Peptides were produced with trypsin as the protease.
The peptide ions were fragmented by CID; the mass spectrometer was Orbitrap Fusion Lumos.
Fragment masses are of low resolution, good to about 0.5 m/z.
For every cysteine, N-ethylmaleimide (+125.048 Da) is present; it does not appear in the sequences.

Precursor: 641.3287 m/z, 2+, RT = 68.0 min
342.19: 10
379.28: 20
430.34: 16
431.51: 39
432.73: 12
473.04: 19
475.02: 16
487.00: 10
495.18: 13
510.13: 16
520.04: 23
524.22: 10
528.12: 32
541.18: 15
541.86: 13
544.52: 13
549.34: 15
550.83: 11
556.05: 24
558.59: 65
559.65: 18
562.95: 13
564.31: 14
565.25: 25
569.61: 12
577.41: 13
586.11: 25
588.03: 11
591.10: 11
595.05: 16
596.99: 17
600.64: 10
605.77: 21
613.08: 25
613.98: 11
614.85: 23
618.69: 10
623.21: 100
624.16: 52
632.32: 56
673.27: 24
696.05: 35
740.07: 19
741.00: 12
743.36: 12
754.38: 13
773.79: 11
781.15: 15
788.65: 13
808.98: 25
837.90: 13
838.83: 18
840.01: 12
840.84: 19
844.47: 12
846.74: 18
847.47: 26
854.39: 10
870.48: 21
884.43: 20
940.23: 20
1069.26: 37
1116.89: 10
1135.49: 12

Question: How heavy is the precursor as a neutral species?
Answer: 1280.643 Da, from (m/z − 1.00728) × 2.

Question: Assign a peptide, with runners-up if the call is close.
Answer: LVEMIDTTGRF
P(correct): 0.99

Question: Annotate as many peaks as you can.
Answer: {"473.04": "b4", "558.59": "b10^2", "586.11": "b5", "632.32": "p-H2O^2", "696.05": "y6", "940.23": "y8", "1069.26": "y9"}

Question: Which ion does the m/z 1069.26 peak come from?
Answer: The annotation at m/z 1069.26 is y9, which stands for the last 9 residues (EMIDTTGRF), charge 1+.

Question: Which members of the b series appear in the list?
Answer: b4, b5 and b10.

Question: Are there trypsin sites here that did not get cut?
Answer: Yes: after R10 (1 in all).